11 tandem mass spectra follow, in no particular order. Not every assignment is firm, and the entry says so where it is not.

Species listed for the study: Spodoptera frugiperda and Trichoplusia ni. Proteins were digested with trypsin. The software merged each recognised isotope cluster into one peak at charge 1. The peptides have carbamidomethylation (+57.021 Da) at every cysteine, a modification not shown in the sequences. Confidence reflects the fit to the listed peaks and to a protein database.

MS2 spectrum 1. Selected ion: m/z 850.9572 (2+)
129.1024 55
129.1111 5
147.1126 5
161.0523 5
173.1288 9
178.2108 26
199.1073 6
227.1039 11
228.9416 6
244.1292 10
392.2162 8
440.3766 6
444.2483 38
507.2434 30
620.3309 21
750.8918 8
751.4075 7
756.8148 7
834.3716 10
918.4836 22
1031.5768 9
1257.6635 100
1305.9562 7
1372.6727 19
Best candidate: KSEVIVTPSSTAQPEK
Confidence: unlikely
Marked peaks: 147.1126 = y1 +K | 1257.6635 = y12 | 444.2483 = b4 | 129.1024 = y1-H2O | 620.3309 = y12-H2O^2+ | 199.1073 = b2-NH3

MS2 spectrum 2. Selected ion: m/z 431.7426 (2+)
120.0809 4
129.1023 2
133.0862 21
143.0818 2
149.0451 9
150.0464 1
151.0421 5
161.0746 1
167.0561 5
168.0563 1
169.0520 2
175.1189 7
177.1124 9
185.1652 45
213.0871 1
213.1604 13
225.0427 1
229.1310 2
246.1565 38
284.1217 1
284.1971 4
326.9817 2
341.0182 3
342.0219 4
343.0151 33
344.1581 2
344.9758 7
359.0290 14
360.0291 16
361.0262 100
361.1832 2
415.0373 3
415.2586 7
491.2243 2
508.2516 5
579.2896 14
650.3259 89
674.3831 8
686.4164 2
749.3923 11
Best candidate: LVAAFDAR
Confidence: confident
Calculated mass: 861.4709 Da
Matched intensity: 48%
Marked peaks: 175.1189 = y1 +R | 246.1565 = y2 +A | 361.1832 = y3 +D | 508.2516 = y4 +F | 579.2896 = y5 +A | 650.3259 = y6 +A | 749.3923 = y7 +V | 213.1604 = b2 +LV | 284.1971 = b3 +A | 229.1310 = y2-NH3 | 344.1581 = y3-NH3 | 491.2243 = y4-NH3 | 185.1652 = a2 | 143.0818 = internal-AA | 120.0809 = immonium F

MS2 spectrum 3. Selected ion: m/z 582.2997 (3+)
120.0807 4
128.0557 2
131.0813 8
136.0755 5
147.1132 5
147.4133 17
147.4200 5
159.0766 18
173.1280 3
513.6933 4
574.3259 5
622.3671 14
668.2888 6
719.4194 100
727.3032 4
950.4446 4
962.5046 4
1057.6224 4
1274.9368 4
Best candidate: SASPDTEGPALPPHLQK
Confidence: probable
Calculated mass: 1743.8792 Da
Matched intensity: 69%
Species: Trichoplusia ni
Marked peaks: 147.1132 = y1 +K | 622.3671 = y5 | 719.4194 = y6 +P | 1057.6224 = y10 | 159.0766 = b2 +SA | 131.0813 = a2

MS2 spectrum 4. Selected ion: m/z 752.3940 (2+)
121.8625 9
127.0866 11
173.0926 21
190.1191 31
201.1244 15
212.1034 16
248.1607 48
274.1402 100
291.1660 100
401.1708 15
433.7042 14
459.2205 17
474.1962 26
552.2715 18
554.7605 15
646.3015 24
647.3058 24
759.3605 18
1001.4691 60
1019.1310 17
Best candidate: none found

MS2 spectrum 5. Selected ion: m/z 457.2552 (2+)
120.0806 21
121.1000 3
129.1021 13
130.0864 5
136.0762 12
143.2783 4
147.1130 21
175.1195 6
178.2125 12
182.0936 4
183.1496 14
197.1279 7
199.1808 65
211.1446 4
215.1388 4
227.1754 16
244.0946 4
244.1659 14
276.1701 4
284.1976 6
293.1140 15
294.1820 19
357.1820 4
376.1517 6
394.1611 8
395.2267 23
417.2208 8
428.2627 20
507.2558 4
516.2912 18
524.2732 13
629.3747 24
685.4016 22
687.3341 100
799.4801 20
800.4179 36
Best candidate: IIYETFK
Confidence: confident
Calculated mass: 912.4957 Da
Matched intensity: 65%
Species: Trichoplusia ni
Marked peaks: 147.1130 = y1 +K | 294.1820 = y2 +F | 395.2267 = y3 +T | 524.2732 = y4 +E | 687.3341 = y5 +Y | 800.4179 = y6 +I | 227.1754 = b2 +II | 129.1021 = y1-H2O | 130.0864 = y1-NH3 | 276.1701 = y2-H2O | 199.1808 = a2 | 293.1140 = internal-YE | 376.1517 = internal-YET-H2O | 394.1611 = internal-YET | 120.0806 = immonium F | 136.0762 = immonium Y

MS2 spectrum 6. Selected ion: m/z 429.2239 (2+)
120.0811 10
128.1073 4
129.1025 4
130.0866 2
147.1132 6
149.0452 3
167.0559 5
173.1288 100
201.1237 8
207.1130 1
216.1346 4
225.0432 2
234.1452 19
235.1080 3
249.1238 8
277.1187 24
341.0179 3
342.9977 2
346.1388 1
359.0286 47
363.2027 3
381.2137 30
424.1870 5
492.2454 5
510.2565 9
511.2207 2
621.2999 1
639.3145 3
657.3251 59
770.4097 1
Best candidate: SIFEFSK
Confidence: confident
Calculated mass: 856.4331 Da
Matched intensity: 82%
Species: Trichoplusia ni
Marked peaks: 147.1132 = y1 +K | 234.1452 = y2 +S | 381.2137 = y3 +F | 510.2565 = y4 +E | 657.3251 = y5 +F | 770.4097 = y6 +I | 201.1237 = b2 +SI | 129.1025 = y1-H2O | 130.0866 = y1-NH3 | 216.1346 = y2-H2O | 363.2027 = y3-H2O | 492.2454 = y4-H2O | 639.3145 = y5-H2O | 173.1288 = a2 | 207.1130 = internal-FS-CO | 235.1080 = internal-FS | 249.1238 = internal-FE-CO | 277.1187 = internal-FE | 424.1870 = internal-FEF | 511.2207 = internal-FEFS | 120.0811 = immonium F

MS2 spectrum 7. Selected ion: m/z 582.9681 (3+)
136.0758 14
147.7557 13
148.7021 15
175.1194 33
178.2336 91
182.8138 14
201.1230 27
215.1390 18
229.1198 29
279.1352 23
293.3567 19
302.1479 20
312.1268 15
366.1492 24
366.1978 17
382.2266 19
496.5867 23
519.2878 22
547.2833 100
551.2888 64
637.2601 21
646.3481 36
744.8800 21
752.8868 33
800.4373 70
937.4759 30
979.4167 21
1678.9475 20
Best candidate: unknown

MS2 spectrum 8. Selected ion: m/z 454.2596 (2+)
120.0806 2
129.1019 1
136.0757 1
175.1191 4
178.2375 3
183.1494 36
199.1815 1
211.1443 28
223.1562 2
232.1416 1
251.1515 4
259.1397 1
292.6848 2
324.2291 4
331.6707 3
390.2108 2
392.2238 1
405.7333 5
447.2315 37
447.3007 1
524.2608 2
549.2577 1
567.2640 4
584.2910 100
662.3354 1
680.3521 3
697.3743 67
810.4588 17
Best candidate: unidentified

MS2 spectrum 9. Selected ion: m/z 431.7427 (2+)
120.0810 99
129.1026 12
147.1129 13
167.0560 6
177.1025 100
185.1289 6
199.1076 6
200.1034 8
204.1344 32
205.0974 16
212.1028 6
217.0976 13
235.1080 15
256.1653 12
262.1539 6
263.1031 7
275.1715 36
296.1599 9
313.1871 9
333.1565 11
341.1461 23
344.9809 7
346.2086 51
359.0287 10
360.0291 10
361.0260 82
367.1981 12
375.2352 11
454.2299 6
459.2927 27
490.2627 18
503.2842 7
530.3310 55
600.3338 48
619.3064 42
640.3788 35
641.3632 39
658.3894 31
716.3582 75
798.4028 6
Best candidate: GFQAIAAGK
Confidence: confident
Calculated mass: 861.4709 Da
Matched intensity: 55%
Species: Trichoplusia ni
Marked peaks: 147.1129 = y1 +K | 204.1344 = y2 +G | 275.1715 = y3 +A | 346.2086 = y4 +A | 459.2927 = y5 +I | 530.3310 = y6 +A | 658.3894 = y7 +Q | 205.0974 = b2 +GF | 333.1565 = b3 +Q | 129.1026 = y1-H2O | 641.3632 = y7-NH3 | 177.1025 = a2 | 185.1289 = internal-AI | 200.1034 = internal-QA | 256.1653 = internal-AIA | 313.1871 = internal-QAI | 120.0810 = immonium F

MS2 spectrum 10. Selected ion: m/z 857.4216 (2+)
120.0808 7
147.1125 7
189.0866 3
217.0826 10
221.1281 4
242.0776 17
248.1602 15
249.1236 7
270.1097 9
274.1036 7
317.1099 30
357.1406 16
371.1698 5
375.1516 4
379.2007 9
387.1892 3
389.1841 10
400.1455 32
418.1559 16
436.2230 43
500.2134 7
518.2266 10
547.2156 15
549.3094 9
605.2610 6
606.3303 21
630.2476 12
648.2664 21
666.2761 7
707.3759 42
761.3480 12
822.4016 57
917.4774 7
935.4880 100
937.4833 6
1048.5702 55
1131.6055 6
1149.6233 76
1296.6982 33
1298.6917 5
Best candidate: not identified

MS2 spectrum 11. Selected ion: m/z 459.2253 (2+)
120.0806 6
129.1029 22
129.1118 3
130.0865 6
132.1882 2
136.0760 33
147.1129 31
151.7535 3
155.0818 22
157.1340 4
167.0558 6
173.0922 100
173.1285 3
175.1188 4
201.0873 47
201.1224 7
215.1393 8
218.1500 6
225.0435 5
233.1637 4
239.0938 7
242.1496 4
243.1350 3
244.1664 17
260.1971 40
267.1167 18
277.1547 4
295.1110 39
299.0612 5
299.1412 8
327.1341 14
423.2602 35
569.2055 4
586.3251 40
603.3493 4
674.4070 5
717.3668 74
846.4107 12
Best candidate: AEMYYLK
Confidence: confident
Calculated mass: 916.4364 Da
Matched intensity: 80%
Marked peaks: 147.1129 = y1 +K | 260.1971 = y2 +L | 423.2602 = y3 +Y | 586.3251 = y4 +Y | 717.3668 = y5 +M | 846.4107 = y6 +E | 201.0873 = b2 +AE | 129.1029 = y1-H2O | 130.0865 = y1-NH3 | 173.0922 = a2 | 267.1167 = internal-MY-CO | 277.1547 = internal-YL | 295.1110 = internal-MY | 299.1412 = internal-YY-CO | 327.1341 = internal-YY | 136.0760 = immonium Y